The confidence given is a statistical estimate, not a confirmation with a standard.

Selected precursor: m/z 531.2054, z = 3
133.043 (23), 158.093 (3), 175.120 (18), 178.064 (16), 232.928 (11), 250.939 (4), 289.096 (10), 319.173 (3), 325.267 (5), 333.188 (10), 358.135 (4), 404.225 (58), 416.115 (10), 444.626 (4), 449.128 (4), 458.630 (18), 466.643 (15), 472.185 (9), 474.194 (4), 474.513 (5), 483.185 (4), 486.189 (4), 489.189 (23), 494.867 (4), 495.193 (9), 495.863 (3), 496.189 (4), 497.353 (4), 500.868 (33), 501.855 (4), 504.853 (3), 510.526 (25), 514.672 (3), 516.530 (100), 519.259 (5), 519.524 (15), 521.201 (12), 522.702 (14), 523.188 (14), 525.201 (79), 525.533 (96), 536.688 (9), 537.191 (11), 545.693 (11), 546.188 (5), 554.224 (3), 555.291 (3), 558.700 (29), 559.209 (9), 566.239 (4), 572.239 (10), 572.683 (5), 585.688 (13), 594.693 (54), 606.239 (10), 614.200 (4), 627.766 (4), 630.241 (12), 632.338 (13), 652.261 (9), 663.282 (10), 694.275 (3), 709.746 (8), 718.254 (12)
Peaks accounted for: no assignments
Assignment: no peptide assigned
Precursor neutral mass: 1590.594 Da

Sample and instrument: Derived from Homo sapiens. The sample was digested using trypsin. The mass spectrometer used was Q Exactive, with HCD as the fragmentation method.